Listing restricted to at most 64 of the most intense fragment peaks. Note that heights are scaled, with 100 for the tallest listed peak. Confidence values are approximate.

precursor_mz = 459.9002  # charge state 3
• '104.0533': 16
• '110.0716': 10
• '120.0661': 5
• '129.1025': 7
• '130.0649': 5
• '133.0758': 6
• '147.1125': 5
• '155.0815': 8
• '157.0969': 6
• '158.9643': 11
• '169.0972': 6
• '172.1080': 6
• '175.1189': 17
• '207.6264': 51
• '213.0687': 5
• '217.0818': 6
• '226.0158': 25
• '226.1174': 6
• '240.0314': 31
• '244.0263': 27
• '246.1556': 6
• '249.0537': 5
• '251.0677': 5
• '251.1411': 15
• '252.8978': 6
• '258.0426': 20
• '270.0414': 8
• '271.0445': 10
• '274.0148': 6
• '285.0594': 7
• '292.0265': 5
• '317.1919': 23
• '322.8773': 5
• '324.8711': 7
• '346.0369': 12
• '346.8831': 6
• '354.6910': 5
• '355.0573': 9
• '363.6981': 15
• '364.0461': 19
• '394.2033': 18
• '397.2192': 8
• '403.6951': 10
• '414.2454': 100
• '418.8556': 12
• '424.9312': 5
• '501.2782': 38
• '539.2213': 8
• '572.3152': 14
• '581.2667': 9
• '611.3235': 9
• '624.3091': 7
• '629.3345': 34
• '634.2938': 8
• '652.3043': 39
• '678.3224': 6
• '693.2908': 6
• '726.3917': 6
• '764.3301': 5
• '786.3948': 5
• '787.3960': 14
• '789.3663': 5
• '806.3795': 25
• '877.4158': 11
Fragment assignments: {"110.0716": "imm(H)", "155.0815": "PG internal", "169.0972": "AP internal", "175.1189": "y1", "207.6264": "y4++", "226.1174": "APG internal", "246.1556": "y2", "251.1411": "y5++", "317.1919": "y3", "354.6910": "y8-H2O++", "363.6981": "y8++", "397.2192": "y4-NH3", "403.6951": "b9++", "414.2454": "y4", "501.2782": "y5", "572.3152": "y6", "581.2667": "b6", "611.3235": "y7-H2O", "624.3091": "a7", "629.3345": "y7", "634.2938": "b7-H2O", "652.3043": "b7", "726.3917": "y8", "806.3795": "b9", "877.4158": "b10"}
Call: LGTHGDAPGASPAAR - 99%
Mods: none
Theoretical neutral mass: 1376.6797 Da
Error: -0.7 ppm
Explained intensity: 56%
Backbone bonds with an ion: 9 of 14
Protein's organism: Mus musculus
Measured neutral mass: 1376.679 Da

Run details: The sample originates from Mus musculus. Sample conditions: material: cerebrospinal fluid; extract: ENRICH-iST bead enrichment. Digestion was done with trypsin. Instrument used: Q Exactive.